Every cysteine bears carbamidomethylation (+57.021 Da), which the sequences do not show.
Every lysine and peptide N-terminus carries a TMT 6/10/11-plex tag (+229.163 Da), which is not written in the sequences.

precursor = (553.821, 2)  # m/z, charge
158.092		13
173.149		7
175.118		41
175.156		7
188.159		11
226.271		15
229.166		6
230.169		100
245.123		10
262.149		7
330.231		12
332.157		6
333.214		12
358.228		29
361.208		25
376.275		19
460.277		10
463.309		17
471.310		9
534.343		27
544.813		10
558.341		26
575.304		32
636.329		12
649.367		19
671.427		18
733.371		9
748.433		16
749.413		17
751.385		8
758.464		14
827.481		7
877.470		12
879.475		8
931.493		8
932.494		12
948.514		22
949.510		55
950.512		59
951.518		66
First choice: QLSLSSSR
Match confidence: 0.99
Calculated mass: 1105.6294 Da | Explained intensity: 41% | Cleavages seen: 7 of 7 | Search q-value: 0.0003 | Protein: LIM domain-containing protein 1 (LIMD1, Q9UGP4) | Protein's organism: Homo sapiens | Order not shown by the fragments: none
Labelled peaks: 175.118 y1 +R, 262.149 y2 +S, 636.329 y6, 749.413 y7 +L, 358.228 b1 +Q, 471.310 b2 +L, 558.341 b3 +S, 671.427 b4 +L, 758.464 b5 +S, 158.092 y1-NH3, 245.123 y2-NH3, 332.157 y3-NH3, 827.481 b6-H2O, 330.231 a1, 544.813 precursor-H2O^2, 230.169 tag ion

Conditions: In terms of species, the sample is from Homo sapiens. Experimental condition: strain: SaOS-2; material: osteosarcoma cells; tmt mix: MST4 overexpression and empty vector control, three replicates each. The protein sample was treated with trypsin for digestion. Spectra from Orbitrap Fusion, fragmentation method HCD.